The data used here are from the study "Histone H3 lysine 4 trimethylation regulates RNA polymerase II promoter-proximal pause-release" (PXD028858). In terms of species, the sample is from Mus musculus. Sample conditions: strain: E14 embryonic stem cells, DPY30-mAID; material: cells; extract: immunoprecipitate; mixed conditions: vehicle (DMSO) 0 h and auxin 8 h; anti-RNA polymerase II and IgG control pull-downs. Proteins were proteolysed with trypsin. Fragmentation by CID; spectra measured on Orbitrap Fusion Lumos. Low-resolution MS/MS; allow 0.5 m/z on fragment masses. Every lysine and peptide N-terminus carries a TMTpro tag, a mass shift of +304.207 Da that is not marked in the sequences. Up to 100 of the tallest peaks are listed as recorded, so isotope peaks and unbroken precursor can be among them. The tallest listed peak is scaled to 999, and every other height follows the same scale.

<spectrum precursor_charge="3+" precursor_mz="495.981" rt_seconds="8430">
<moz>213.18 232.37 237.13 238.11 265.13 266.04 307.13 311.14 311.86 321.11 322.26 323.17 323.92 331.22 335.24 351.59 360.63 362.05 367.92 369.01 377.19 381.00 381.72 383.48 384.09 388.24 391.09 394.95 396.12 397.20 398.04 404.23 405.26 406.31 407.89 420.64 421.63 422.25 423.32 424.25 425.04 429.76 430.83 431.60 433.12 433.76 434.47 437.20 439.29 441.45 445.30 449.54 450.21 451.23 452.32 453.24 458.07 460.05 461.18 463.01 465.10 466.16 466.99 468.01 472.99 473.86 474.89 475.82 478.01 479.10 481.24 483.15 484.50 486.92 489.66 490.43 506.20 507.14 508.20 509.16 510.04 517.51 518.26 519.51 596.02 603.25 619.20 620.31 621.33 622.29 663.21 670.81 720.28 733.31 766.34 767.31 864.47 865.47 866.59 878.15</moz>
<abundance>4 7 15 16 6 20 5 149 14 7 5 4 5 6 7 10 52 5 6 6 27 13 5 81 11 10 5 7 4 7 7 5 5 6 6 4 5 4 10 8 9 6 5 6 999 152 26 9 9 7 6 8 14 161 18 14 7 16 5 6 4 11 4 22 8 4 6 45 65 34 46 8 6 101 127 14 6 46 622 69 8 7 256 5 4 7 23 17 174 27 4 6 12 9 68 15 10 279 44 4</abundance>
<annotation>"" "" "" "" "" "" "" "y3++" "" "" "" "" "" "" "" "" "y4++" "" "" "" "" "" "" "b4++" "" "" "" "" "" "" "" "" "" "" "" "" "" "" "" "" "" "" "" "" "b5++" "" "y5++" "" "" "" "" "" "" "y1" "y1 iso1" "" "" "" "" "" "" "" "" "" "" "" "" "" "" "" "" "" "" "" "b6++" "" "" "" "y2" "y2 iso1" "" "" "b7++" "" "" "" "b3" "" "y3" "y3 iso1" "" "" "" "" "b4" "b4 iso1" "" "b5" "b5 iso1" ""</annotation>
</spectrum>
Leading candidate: SNIFVIGK
Probability correct: 0.99
Elemental formula: C57[13C]14H118N12[15N]4O17; Termini: one end was not made by the enzyme